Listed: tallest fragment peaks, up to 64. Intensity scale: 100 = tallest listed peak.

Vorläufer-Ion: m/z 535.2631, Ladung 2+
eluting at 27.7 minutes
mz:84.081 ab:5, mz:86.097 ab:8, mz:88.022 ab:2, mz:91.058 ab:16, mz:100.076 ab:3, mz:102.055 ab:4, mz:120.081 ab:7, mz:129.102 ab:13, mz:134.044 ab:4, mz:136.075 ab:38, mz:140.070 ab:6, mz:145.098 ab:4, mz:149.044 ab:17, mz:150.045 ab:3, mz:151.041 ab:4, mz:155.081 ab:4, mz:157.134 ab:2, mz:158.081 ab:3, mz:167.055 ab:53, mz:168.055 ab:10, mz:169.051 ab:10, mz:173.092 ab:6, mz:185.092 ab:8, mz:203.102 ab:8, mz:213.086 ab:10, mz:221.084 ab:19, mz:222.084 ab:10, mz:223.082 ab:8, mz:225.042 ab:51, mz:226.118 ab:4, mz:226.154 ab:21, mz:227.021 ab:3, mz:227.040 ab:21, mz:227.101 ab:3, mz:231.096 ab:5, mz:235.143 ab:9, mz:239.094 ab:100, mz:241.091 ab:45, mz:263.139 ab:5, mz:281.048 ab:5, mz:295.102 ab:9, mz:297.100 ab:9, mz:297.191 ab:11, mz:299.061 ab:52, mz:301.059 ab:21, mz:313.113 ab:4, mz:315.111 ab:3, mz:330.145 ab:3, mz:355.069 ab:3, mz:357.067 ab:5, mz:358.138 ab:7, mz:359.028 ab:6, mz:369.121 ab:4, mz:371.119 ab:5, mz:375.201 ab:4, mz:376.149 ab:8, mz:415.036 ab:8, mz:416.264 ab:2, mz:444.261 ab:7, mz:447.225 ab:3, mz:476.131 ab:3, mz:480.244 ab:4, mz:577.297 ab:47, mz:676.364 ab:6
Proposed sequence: ETYVPKAFD
Reliability: confident
Runners-up: none found
Mods: none
Molecular formula: C50H72N10O16
Theoretical neutral mass: 1068.5128 Da
Explained intensity: 19%
Organism: Bos taurus
Fragment ions:
577.297  y5+
136.075  immonium Y
213.086  b2-H2O+
376.149  b3-H2O+
203.102  a2+
120.081  immonium F
676.364  y6+
84.081  immonium K-NH3
231.096  b2+
134.044  y1+
102.055  a1+
480.244  y4+

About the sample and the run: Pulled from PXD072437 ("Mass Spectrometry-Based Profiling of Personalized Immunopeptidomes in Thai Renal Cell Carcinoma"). organism=Homo sapiens. Experimental condition: material: kidney tumour tissue; clinical group: renal cell carcinoma; extract: HLA class I immunopeptides (W6/32 immunoprecipitation); fraction: 2. Digestion enzyme: none used. The mass spectrometer used for acquisition was Q Exactive HF.